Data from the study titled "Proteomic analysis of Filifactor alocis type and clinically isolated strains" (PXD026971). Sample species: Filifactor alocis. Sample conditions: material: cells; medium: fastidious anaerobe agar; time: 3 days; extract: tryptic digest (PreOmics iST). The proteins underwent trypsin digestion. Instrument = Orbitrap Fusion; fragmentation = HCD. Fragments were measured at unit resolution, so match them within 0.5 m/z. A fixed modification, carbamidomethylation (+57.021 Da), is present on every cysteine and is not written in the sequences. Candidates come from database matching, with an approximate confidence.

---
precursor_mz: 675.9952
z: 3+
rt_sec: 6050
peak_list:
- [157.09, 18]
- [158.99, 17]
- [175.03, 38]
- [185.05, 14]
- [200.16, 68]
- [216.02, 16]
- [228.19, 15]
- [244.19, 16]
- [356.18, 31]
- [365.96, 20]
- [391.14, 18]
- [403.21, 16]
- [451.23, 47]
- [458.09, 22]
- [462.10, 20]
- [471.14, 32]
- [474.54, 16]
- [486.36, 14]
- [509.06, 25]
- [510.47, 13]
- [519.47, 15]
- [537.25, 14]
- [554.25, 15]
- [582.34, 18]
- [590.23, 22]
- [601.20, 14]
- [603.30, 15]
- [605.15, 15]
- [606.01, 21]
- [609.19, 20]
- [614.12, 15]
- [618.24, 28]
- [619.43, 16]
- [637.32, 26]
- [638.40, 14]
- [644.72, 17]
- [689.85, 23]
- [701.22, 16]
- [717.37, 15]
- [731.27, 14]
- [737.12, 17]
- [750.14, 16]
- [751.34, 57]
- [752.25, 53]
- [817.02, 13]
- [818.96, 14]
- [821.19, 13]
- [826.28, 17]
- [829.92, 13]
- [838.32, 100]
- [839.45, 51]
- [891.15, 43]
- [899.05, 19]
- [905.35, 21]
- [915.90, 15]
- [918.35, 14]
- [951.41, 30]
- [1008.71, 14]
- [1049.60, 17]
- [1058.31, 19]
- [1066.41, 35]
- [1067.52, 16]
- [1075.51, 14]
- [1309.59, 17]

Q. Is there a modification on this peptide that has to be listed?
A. The answer is no.

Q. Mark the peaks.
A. [(175.03, "y1"), (451.23, "y3"), (637.32, "y4"), (751.34, "y5"), (838.32, "y6"), (951.41, "y7"), (1066.41, "y8"), (1309.59, "y10"), (228.19, "b2"), (356.18, "b3"), (471.14, "b4"), (618.24, "b5"), (717.37, "b6"), (1075.51, "b9"), (157.09, "y1-H2O"), (601.20, "b5-NH3"), (200.16, "a2"), (158.99, "Imm-W"), (839.45, "y6 iso1"), (1067.52, "y8 iso1")]

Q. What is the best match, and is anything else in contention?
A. NIQDFVNEDLSNWYIR (confident)

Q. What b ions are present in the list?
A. b2, b3, b4, b5, b6 and b9.

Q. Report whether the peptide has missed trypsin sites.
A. The peptide contains none.

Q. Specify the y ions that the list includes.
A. y1, y3, y4, y5, y6, y7, y8 and y10.